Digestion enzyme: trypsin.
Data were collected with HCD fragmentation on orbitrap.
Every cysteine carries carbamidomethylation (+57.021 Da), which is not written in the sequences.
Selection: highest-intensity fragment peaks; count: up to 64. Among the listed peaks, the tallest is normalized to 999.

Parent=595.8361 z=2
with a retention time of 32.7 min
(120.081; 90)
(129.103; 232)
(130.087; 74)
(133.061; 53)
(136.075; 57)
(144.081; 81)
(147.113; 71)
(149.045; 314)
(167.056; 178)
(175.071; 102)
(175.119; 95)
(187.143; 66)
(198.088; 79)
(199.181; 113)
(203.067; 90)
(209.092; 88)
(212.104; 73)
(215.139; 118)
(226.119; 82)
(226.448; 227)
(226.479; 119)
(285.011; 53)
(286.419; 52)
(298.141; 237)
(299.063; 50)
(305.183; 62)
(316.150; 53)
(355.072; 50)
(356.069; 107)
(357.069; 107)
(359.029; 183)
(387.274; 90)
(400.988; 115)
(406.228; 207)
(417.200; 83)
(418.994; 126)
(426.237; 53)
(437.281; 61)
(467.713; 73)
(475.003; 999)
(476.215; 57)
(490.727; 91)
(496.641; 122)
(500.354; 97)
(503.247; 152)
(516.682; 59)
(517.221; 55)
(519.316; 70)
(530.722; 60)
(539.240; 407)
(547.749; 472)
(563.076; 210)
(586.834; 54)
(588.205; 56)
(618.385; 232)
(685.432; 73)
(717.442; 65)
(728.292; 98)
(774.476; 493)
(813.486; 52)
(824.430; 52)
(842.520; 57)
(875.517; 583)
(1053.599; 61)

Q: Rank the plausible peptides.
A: DSITGVVITSAK
Confidence: confident, 99%

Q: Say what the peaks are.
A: 129.103 (y1-H2O+), 130.087 (y1-NH3+), 147.113 (y1+), 175.071 (a2+), 203.067 (b2+), 298.141 (b3-H2O+), 305.183 (y3+), 316.150 (b3+), 406.228 (y4+), 417.200 (b4+), 519.316 (y5+), 586.834 (parent-H2O++), 618.385 (y6+), 717.442 (y7+), 774.476 (y8+), 875.517 (y9+)